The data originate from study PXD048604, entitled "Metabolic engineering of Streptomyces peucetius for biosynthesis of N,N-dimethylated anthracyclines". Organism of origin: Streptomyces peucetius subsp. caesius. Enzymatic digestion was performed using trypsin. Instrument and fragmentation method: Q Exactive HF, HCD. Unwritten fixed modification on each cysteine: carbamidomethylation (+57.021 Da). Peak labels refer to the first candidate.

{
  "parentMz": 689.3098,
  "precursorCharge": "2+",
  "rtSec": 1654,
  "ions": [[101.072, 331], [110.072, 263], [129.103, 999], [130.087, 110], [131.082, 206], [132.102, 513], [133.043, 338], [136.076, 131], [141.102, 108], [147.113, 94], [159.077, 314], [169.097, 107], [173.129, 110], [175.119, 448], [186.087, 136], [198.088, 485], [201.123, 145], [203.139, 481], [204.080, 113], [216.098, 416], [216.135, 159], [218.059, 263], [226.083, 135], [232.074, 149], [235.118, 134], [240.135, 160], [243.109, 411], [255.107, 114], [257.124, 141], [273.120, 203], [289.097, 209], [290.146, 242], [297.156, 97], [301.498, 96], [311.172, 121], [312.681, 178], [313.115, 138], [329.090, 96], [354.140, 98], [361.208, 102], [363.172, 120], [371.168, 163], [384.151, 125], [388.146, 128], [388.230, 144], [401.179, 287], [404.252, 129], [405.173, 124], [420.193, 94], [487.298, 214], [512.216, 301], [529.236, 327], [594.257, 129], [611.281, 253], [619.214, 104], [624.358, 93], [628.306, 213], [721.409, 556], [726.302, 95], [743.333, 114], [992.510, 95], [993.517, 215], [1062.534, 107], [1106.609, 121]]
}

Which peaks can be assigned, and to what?
* 132.102 = y1
* 203.139 = y2
* 133.043 = imm C(cam)
* 101.072 = imm Q
* 529.236 = b5
* 159.077 = b2
* 512.216 = b5-NH3
* 401.179 = b4
* 611.281 = b6-NH3
* 628.306 = b6
* 289.097 = internal GCA
* 131.082 = a2
* 273.120 = b3
* 371.168 = internal NQQ
* 388.146 = internal DSQG
* 384.151 = b4-NH3
* 363.172 = y3
* 743.333 = b7
* 255.107 = b3-H2O
* 726.302 = b7-NH3
* 420.193 = y4

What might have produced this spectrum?
SANQQVDSQGCAL
Estimated probability: 99%